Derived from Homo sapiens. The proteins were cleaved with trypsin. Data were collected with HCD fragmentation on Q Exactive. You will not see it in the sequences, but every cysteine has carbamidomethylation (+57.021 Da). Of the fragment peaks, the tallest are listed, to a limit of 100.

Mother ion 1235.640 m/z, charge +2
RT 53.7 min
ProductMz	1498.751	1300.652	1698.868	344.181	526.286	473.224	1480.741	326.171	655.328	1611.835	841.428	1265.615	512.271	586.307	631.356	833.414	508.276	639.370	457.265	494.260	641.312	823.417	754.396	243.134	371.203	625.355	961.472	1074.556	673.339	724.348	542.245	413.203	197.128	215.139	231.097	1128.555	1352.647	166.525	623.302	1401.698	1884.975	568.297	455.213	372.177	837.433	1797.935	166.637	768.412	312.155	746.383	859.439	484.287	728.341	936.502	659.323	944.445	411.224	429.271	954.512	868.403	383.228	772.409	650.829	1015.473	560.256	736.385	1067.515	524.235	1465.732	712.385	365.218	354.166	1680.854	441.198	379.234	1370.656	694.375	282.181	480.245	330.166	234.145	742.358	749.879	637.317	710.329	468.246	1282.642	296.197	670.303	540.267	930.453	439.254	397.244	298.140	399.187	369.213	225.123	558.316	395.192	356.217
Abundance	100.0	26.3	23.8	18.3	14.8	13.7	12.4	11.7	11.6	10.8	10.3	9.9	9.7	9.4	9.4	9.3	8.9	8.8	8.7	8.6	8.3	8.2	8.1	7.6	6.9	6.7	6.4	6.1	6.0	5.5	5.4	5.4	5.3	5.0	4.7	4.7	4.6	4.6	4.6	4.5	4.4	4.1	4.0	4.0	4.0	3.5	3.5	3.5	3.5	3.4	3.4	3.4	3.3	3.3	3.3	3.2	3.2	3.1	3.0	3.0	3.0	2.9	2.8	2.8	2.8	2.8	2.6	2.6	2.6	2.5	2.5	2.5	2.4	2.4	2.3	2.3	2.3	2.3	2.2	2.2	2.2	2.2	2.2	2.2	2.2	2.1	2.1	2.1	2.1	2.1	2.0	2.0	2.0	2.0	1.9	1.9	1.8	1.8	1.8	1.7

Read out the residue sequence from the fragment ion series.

The precursor sits at m/z 1235.640 with charge 2+, so the neutral mass is 2469.265 Da.

y ladder (C-terminus first), start = water + proton (19.018):
y2 234.145: +215.127 = possibly K + S (order not shown)
y3 371.203: +137.058 = H
y4 484.287: +113.084 = L/I
y5 631.356: +147.069 = F
y6 746.383: +115.027 = D
y7 833.414: +87.031 = S
y8 961.472: +128.058 = Q
y9 1074.556: +113.084 = L/I
y11 1300.652: +226.096 = possibly E + P (order not shown)
y12 1401.698: +101.046 = T
y13 1498.751: +97.053 = P
y14 1611.835: +113.084 = L/I
y15 1698.868: +87.033 = S
y16 1797.935: +99.067 = V
y17 1884.975: +87.040 = S
Last y -> MH+ (whole peptide): 585.30 = unidentified residues

b-ion ladder, read starting at the N-terminus, from a single proton (1.007):
b2 215.139: +214.132 = possibly L/I + T (order not shown)
b3 344.181: +129.042 = E
b4 457.265: +113.084 = L/I
b5 586.307: +129.042 = E
b6 673.339: +87.032 = S
b7 772.409: +99.070 = V
b8 859.439: +87.030 = S

Sequence with mass gaps: <gap 214.132>ELESVSLPT<gap 226.096>LQSDFLH<gap 215.127>. L is written for L/I.

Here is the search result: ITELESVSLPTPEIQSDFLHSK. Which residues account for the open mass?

IT accounts for the 214.132 gap (calc. 214.132).
PE accounts for the 226.096 gap (calc. 226.095).
SK accounts for the 215.127 gap (calc. 215.127).
Whole peptide: calculated 2469.264 Da, measured 2469.265.

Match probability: 0.99
Fragment matches: b2-H2O (197.128), b2 (215.139), int EL-H2O (225.123), int TE (231.097), y2 (234.145), int EL (243.134), int LES-H2O (312.155), b3-H2O (326.171), int LES (330.166), b3 (344.181), int ELE-H2O (354.166), y3 (371.203), int ELE (372.177), int VSLP (397.244), a4 (429.271), b4-H2O (439.254), b4 (457.265), int PEIQ (468.246), int TELE (473.224), y4 (484.287), a5 (558.316), b5-H2O (568.297), b5 (586.307), y5 (631.356), y11^2 (650.829), b6-H2O (655.328), int PEIQSD (670.303), b6 (673.339), y6 (746.383), y13^2 (749.879), b7-H2O (754.396), b7 (772.409), y7 (833.414), b8-H2O (841.428), b8 (859.439), y8-NH3 (944.445), b9-H2O (954.512), y8 (961.472), y9 (1074.556), y11-H2O (1282.642), y11 (1300.652), y12 (1401.698), y13-H2O (1480.741), y13 (1498.751), y14 (1611.835), y15-H2O (1680.854), y15 (1698.868), y16 (1797.935), y17 (1884.975)